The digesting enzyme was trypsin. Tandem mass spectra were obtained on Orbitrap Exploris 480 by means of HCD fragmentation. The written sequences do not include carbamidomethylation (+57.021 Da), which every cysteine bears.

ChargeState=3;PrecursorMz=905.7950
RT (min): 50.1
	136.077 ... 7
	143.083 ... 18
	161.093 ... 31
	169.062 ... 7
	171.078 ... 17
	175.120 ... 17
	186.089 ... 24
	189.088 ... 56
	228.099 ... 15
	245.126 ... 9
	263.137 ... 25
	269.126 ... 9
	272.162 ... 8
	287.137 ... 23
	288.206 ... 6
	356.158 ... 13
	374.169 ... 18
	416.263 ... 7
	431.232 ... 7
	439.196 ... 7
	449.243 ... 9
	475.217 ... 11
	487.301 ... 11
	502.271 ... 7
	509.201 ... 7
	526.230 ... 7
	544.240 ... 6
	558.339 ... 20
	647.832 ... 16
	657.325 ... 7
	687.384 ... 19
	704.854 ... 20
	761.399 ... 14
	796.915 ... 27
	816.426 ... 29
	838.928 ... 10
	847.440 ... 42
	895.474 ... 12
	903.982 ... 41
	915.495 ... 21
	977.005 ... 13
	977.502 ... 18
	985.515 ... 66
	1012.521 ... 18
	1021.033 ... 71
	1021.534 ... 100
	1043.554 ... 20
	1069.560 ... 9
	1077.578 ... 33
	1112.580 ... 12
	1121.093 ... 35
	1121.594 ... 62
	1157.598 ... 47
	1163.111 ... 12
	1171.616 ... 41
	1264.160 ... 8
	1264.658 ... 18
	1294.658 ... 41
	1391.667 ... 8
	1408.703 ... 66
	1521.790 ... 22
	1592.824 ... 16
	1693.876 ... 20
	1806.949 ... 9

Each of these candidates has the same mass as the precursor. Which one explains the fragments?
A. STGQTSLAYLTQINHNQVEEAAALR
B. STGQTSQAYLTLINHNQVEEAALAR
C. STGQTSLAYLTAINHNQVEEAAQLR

STGQTSLAYLTAINHNQVEEAAQLR, labeled C. The number of matched b and y ions is 17 for A, 8 for B and 31 for C.

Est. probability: 99%
Peak assignments: 136.08 -> immonium Y; 143.08 -> AA internal; 161.09 -> a2; 171.08 -> b2-H2O; 175.12 -> y1; 186.09 -> GQ internal; 189.09 -> b2; 228.10 -> b3-H2O; 269.13 -> TGQ-H2O internal; 272.16 -> SLA internal; 287.14 -> TGQ internal; 288.21 -> y2; 356.16 -> b4-H2O; 374.17 -> b4; 416.26 -> y3; 449.24 -> y8-H2O²⁺; 475.22 -> b5; 487.30 -> y4; 544.24 -> b6-H2O; 558.34 -> y5; 647.83 -> y11²⁺; 657.33 -> b7-H2O; 687.38 -> y6; 704.85 -> y12²⁺; 761.40 -> y13²⁺; 796.92 -> y14²⁺; 816.43 -> y7; 838.93 -> y15-NH3²⁺; 847.44 -> y15²⁺; 895.47 -> y16-NH3²⁺; 903.98 -> y16²⁺; 915.50 -> y8; 977.01 -> y17-NH3²⁺; 977.50 -> y17-NH3²⁺ isotope; 985.52 -> y17²⁺; 1012.52 -> y18-NH3²⁺; 1021.03 -> y18²⁺; 1021.53 -> y18²⁺ isotope; 1043.55 -> y9; 1077.58 -> y19²⁺; 1112.58 -> y20-NH3²⁺; 1121.09 -> y20²⁺; 1121.59 -> y20²⁺ isotope; 1157.60 -> y10; 1163.11 -> y21-NH3²⁺; 1171.62 -> y21²⁺; 1264.16 -> y23²⁺; 1264.66 -> y23²⁺ isotope; 1294.66 -> y11; 1391.67 -> y12-NH3; 1408.70 -> y12; 1521.79 -> y13; 1592.82 -> y14; 1693.88 -> y15; 1806.95 -> y16